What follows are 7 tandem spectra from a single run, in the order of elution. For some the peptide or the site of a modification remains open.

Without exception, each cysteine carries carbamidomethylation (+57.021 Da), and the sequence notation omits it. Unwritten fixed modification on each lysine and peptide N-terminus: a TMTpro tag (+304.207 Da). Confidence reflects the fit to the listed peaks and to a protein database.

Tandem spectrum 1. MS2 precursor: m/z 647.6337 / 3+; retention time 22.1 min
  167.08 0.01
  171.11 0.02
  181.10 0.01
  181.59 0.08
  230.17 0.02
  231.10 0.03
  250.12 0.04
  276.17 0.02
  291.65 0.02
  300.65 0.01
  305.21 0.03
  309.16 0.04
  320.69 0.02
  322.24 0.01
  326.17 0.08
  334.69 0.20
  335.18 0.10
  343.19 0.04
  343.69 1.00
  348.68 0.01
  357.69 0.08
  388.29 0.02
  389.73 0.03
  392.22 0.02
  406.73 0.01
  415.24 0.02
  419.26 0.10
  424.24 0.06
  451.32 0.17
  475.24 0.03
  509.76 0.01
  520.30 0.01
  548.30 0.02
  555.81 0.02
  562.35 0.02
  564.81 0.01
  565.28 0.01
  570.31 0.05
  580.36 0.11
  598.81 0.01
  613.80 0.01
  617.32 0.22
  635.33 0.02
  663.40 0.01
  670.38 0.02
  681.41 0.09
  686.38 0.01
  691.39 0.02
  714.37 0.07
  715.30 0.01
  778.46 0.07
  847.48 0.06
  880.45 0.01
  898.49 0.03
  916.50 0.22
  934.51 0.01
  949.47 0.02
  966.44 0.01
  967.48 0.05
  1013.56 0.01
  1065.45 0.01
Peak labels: y1+ +K at 451.32, y2+ +E at 580.36, y3+ +T at 681.41, y4+ +P at 778.46, y4++ at 389.73, y7++ +PSS(ph) at 565.28, y8++ +P at 613.80, b1+ +N at 419.26, b2+ +E at 548.30, b3+ +S(ph) at 715.30, y2-H2O+ at 562.35, y3-H2O+ at 663.40, y5-H3PO4+ at 847.48, y5-H3PO4++ at 424.24, y6-H3PO4+ at 934.51, y8-H3PO4++ at 564.81, b3-H3PO4+ at 617.32, b4-H3PO4+ at 714.37, b7-H3PO4+ at 1065.45, a2+ at 520.30, cleaved tag at 305.21
Peptide call: NES(ph)PPSS(ph)PTEK
Est. probability: 0.98
Calculated monoisotopic mass: 1939.8827 Da
Intensity explained: 32%
Measured neutral mass: 1939.879 Da

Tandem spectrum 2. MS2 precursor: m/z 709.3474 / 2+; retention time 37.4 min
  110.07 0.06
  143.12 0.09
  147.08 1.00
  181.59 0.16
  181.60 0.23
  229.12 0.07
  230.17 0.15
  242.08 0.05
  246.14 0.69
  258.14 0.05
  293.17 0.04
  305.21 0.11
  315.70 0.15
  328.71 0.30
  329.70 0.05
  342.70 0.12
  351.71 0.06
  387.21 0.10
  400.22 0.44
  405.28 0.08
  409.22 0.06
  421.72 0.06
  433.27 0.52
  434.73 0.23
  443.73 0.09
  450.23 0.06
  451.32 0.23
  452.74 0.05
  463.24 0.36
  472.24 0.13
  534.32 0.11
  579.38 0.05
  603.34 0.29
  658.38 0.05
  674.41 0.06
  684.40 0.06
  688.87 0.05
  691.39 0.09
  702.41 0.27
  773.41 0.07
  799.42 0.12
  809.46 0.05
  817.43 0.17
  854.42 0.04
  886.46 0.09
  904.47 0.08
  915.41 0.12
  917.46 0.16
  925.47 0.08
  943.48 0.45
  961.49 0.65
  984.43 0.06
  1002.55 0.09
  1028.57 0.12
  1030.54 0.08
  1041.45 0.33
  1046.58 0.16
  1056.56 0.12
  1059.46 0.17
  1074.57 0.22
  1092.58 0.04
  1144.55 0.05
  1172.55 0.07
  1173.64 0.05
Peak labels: y1+ +Q at 147.08, y2+ +V at 246.14, b1+ +Q at 433.27, b2+ +T at 534.32, b5+ +S(ph)VD at 915.41, b7+ +SG at 1059.46, b8+ +I at 1172.55, y2-NH3+ at 229.12, b3-H3PO4+ at 603.34, b4-H3PO4+ at 702.41, b5-H3PO4+ at 817.43, b6-H3PO4+ at 904.47, b6-H2O+ at 984.43, b7-H3PO4+ at 961.49, b7-H2O+ at 1041.45, b8-H3PO4+ at 1074.57, b9-H3PO4+ at 1173.64, a1+ at 405.28, a8+ at 1144.55, int. SGI at 258.14, cleaved tag at 305.21
Peptide call: QTS(ph)VDSGIVQ
Est. probability: 0.98
Calculated monoisotopic mass: 1416.6822 Da
Intensity explained: 49%
Measured neutral mass: 1416.680 Da

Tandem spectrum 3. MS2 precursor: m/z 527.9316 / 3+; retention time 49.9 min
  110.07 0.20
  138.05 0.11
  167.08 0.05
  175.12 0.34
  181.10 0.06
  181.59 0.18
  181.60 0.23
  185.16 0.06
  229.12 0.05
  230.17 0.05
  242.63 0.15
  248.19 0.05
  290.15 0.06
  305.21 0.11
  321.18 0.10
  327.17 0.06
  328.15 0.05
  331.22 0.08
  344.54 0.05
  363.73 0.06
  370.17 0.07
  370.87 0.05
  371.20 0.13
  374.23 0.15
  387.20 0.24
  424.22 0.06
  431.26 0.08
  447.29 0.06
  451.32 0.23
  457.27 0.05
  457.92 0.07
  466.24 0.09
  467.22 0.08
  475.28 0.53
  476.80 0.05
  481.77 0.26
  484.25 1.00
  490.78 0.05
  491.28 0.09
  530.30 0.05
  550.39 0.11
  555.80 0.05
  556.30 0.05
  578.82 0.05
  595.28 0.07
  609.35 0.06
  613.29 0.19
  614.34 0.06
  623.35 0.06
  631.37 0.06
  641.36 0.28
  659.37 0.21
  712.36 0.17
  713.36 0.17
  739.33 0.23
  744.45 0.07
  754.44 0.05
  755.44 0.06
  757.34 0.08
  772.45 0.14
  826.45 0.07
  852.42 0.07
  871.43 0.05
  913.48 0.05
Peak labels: y1+ +R at 175.12, y2+ +D at 290.15, y3+ +P at 387.20, y4+ +P at 484.25, y4++ at 242.63, y5+ +E at 613.29, y6+ +V at 712.36, b4+ at 757.34, y3-NH3+ at 370.17, y4-H2O+ at 466.24, y4-NH3+ at 467.22, y5-H2O+ at 595.28, b2-H3PO4+ at 475.28, b4-H3PO4+ at 659.37, b4-H2O+ at 739.33, b5-H3PO4+ at 772.45, b5-H2O+ at 852.42, int. VE at 229.12, cleaved tag at 305.21
Peptide call: S(ph)TPSLVEPPDR
Est. probability: 0.65
Close rivals: ST(ph)PSLVEPPDR (prob. 0.30)
Measured neutral mass: 1580.773 Da

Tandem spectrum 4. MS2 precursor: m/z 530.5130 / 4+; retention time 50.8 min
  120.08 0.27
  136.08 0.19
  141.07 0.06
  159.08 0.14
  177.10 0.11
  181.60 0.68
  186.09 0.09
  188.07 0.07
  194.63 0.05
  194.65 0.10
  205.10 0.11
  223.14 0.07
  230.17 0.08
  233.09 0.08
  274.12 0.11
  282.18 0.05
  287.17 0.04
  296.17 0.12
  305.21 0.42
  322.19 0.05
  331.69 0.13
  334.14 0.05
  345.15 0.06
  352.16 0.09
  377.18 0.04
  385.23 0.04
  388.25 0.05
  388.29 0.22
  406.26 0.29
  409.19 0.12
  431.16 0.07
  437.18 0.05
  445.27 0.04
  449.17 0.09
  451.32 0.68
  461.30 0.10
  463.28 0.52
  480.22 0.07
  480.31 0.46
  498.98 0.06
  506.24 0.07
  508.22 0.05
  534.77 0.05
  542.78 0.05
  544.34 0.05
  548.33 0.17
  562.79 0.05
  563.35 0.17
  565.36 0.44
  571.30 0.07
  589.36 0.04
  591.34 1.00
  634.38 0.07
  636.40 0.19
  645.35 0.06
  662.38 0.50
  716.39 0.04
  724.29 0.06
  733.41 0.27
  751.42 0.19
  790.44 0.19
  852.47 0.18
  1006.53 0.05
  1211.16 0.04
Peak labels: y1+ +K at 451.32, y2+ +N at 565.36, y3+ +A at 636.40, y4+ +D at 751.42, y5+ +T at 852.47, b1+ +T at 406.26, b2+ +G at 463.28, b3+ +Q at 591.34, b4+ +A at 662.38, b5+ +A at 733.41, b6+ +G at 790.44, y2-NH3+ at 548.33, y7-H3PO4++ at 542.78, b2-H2O+ at 445.27, b4-NH3+ at 645.35, b5-NH3+ at 716.39, b8-H3PO4+ at 1006.53, a3+ at 563.35, a4+ at 634.38, int. GF-CO at 177.10, int. GQ at 186.09, int. GF at 205.10, immonium F at 120.08, immonium Y at 136.08, cleaved tag at 305.21
Peptide call: TGQAAGFS(ph)YTDANK
Est. probability: 0.95
Calculated monoisotopic mass: 2118.0280 Da
Intensity explained: 62%
Measured neutral mass: 2118.023 Da

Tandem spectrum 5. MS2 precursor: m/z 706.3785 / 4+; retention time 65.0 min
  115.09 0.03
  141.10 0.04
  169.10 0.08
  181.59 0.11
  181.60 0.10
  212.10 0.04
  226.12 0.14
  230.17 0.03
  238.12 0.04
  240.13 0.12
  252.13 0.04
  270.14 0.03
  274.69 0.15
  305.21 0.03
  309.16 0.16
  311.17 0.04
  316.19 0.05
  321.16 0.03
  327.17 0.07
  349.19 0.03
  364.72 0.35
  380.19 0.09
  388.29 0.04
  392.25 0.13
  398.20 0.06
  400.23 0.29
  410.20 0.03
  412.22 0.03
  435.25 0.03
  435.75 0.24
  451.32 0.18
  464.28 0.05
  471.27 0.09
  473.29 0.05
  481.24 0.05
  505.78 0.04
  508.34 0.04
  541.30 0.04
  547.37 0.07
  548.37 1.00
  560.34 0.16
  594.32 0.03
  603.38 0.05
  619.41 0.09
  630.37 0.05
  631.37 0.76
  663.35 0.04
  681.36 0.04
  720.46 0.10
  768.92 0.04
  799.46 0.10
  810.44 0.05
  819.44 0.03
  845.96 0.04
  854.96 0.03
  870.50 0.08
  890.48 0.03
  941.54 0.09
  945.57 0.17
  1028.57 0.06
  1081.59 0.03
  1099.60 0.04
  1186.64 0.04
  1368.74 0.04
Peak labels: y1+ +K at 451.32, y2+ +P at 548.37, y2++ at 274.69, y3+ +A at 619.41, y4+ +T at 720.46, y6+ +PQ at 945.57, y6++ at 473.29, y10++ at 630.37, b1+ +S at 392.25, b3+ +PA at 560.34, b4+ +A at 631.37, b6+ +PA at 799.46, b7+ +A at 870.50, b8+ +A at 941.54, b9+ +S at 1028.57, b10+ +A at 1099.60, b11+ +S at 1186.64, y6-H2O++ at 464.28, b10-H2O+ at 1081.59, b13-H3PO4+ at 1368.74, a4+ at 603.38, int. PA-CO at 141.10, int. PA at 169.10, int. PQ at 226.12, int. PAA at 240.13, int. PAT-H2O at 252.13, int. PAT at 270.14, int. PQT-H2O at 309.16, int. AAPA at 311.17, int. PQT at 327.17, int. APQT at 398.20, int. PATAA at 412.22, cleaved tag at 305.21
Peptide call: SPAAPAAASASLS(ph)PATAAPQTAPK
Est. probability: 0.95
Calculated monoisotopic mass: 2821.4872 Da
Intensity explained: 66%
Measured neutral mass: 2821.485 Da

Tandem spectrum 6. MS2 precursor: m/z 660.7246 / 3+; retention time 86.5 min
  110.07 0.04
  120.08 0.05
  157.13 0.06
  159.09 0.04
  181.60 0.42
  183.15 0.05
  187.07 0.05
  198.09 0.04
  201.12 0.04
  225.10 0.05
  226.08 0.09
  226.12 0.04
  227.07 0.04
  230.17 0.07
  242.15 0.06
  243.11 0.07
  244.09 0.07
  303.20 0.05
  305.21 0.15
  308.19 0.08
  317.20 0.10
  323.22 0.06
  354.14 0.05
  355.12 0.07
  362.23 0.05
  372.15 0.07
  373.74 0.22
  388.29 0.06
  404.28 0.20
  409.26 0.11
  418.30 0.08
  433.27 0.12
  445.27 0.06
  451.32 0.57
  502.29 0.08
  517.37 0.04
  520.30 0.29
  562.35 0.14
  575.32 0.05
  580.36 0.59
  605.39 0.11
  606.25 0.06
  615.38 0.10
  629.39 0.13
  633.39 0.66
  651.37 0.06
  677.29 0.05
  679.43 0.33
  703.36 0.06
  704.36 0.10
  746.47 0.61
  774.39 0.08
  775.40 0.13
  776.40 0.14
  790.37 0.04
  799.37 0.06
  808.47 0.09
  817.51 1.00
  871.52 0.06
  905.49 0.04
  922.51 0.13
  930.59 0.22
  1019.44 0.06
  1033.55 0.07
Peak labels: y1+ +K at 451.32, y2+ +E at 580.36, y3+ +V at 679.43, y4+ +E at 808.47, y5+ +N at 922.51, b1+ +Q at 433.27, b2+ +S at 520.30, b3+ +I at 633.39, b4+ +L at 746.47, b5+ +A at 817.51, b6+ +I at 930.59, y2-H2O+ at 562.35, y5-NH3+ at 905.49, y6-NH3+ at 1033.55, b2-H2O+ at 502.29, b3-H2O+ at 615.38, a3+ at 605.39, int. SI at 201.12, int. NE-H2O at 226.08, int. IQ at 242.15, int. QN at 243.11, int. NE at 244.09, int. QNE-H2O at 354.14, int. QNE at 372.15, cleaved tag at 305.21
Peptide call: QSILAIQNEVEK
Est. probability: 0.99
Calculated monoisotopic mass: 1979.1548 Da
Intensity explained: 64%
Measured neutral mass: 1979.152 Da

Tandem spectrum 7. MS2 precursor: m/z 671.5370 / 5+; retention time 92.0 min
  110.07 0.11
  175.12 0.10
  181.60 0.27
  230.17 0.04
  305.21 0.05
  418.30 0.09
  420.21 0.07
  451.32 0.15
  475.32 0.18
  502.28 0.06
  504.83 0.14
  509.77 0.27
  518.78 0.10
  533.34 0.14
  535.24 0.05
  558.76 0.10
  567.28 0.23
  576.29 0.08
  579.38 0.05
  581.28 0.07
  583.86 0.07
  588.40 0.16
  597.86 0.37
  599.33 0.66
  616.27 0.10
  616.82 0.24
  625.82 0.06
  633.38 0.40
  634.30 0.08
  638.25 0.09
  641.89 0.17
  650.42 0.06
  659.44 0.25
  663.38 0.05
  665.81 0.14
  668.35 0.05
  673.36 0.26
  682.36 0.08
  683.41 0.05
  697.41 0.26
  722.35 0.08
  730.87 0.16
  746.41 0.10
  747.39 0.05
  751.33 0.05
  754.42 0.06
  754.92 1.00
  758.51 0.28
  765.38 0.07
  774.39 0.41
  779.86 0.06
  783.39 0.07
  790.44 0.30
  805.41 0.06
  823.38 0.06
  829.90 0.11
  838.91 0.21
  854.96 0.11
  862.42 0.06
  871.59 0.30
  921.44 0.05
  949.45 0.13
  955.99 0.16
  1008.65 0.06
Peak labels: y1+ +R at 175.12, y4+ +PMV at 502.28, y5+ +P at 599.33, y9++ at 558.76, y10++ +D at 616.27, y11++ +V at 665.81, y12++ +L at 722.35, y13++ +D at 779.86, y14++ +S at 823.38, b1+ +L at 418.30, b2+ +G at 475.32, b3+ +I at 588.40, b4+ +A at 659.44, b5+ +V at 758.51, b6+ +I at 871.59, b7+ +H at 1008.65, b7++ at 504.83, b8++ +G at 533.34, b9++ +E at 597.86, b10++ +A at 633.38, b11++ +Q at 697.41, b12++ +D at 754.92, b13++ +A at 790.44, b14++ +E at 854.96, b16++ +SD at 955.99, y6-H3PO4+ at 668.35, y7-H3PO4+ at 805.41, y9-H3PO4++ at 509.77, y10-H3PO4++ at 567.28, y11-H3PO4++ at 616.82, y12-H3PO4++ at 673.36, y13-H3PO4++ at 730.87, y14-H3PO4++ at 774.39, y15-H3PO4++ at 838.91, b12-NH3++ at 746.41, immonium H at 110.07, cleaved tag at 305.21
Peptide call: LGIAVIHGEAQDAESDLVDGRHS(ph)PPMVR
Est. probability: 0.99
Calculated monoisotopic mass: 3352.6560 Da
Intensity explained: 77%
Measured neutral mass: 3352.649 Da

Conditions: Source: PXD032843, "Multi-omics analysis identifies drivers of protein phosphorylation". Biological source: Mus musculus. Sample details: strain: Collaborative Cross strains (mixed in multiplex); material: heart; treatment: fasted 6 hours; extract: Fe-NTA phosphopeptide enrichment; multiplexed samples: male and female mice of 58 Collaborative Cross strains plus pooled reference. Proteolytic enzyme: trypsin. Fragmented using HCD.